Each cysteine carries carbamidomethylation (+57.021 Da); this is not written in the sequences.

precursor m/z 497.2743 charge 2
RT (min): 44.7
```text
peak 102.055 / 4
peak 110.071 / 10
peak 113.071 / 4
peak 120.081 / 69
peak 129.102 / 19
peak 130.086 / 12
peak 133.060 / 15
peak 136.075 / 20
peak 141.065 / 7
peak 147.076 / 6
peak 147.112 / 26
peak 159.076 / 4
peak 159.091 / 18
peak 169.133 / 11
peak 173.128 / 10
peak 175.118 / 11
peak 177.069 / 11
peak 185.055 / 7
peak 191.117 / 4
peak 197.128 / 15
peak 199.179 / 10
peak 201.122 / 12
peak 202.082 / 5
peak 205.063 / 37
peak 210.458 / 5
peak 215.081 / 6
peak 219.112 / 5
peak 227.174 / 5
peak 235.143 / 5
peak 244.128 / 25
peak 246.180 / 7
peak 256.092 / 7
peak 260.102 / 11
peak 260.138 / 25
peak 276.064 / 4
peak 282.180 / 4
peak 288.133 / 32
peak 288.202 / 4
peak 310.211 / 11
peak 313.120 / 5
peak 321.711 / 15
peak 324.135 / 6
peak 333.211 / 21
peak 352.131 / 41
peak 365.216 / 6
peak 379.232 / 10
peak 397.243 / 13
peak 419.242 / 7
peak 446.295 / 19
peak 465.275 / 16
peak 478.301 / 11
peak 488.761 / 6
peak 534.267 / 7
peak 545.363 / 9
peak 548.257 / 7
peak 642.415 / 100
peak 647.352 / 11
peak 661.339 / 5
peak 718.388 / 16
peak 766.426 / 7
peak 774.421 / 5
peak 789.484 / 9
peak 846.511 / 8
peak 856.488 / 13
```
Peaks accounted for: 147.112 y1, 246.180 y2, 333.211 y3, 446.295 y4, 545.363 y5, 642.415 y6, 321.711 y6 2+, 789.484 y7, 846.511 y8, 205.063 b2, 352.131 b3, 548.257 b5, 661.339 b6, 129.102 y1-H2O, 130.086 y1-NH3, 141.065 b2-CH4SO, 288.133 b3-CH4SO, 177.069 a2, 324.135 a3, 465.275 parent-CH4SO 2+, 488.761 parent-NH3 2+, 169.133 int(PV-CO), 173.128 int(LS-CO), 197.128 int(PV), 201.122 int(LS), 310.211 int(PVL), 397.243 int(PVLS), 120.081 immonium F
First choice: M(+15.99)GFPVLSVK
Est. probability: 0.99
Modifications: oxidation on M1
Formula: C46H76N10O12S
Theoretical neutral mass: 992.5365 Da
Bonds covered: 8 of 8
Observed mass: 992.534 Da
Specificity: one end was not made by the enzyme

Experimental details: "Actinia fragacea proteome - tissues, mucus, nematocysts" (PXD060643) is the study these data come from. Sampled organism(s): Actinia fragacea. Protein digestion was performed with trypsin. Acquisition details: instrument Q Exactive HF, fragmentation HCD.